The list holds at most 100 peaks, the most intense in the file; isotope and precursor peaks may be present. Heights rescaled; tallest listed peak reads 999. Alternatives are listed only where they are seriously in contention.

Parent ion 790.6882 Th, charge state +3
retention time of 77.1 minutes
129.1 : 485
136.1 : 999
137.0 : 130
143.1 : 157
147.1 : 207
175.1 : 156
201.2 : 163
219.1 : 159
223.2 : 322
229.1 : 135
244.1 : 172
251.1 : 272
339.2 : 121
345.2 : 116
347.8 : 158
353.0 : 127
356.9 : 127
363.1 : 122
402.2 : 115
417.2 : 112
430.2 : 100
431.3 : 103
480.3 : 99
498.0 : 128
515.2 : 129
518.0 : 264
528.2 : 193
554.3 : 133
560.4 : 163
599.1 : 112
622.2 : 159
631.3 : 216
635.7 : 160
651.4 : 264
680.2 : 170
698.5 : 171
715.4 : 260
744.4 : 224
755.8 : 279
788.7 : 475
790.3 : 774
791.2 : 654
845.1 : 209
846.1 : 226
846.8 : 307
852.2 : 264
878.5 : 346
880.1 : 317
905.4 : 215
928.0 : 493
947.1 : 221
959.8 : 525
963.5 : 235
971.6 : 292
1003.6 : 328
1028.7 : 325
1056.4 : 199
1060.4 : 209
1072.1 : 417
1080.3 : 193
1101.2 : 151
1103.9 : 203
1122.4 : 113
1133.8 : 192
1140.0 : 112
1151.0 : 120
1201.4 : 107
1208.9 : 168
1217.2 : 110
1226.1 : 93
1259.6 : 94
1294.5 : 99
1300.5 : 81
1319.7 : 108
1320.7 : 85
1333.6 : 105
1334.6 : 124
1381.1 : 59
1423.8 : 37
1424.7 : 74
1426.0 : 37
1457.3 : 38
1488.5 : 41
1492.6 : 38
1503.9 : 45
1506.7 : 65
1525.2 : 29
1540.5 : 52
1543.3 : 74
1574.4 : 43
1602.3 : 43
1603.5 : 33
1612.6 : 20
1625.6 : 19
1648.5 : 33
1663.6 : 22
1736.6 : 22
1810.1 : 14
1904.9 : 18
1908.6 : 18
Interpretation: YSNSYDMFM[+15.9949]RGEEILSGAQR (75%); or YSNSYDM[+15.9949]FMRGEEILSGAQR (25%)
Neutral mass: 2369.043 Da
Peak labels for the first candidate: 136.1 [imm. Y] | 175.1 [y1] | 223.2 [a2] | 251.1 [b2] | 431.3 [y4] | 518.0 [y5] | 631.3 [y6] | 744.4 [y7] | 755.8 [y13^2] | 878.5 [y15^2] | 959.8 [y16^2] | 1003.6 [y17^2] | 1060.4 [y18^2] | 1103.9 [y19^2] | 1492.6 [y13-NH3]

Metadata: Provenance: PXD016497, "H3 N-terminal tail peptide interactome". The analysed material came from Xenopus laevis. Sample details: material: egg extract; extract: biotinylated H3.3 N-terminal tail peptide pull-down, streptavidin beads. Digest: trypsin. Instrument used: Orbitrap Fusion. Fragmentation used: HCD. Fragment masses are of low resolution, good to about 0.5 m/z.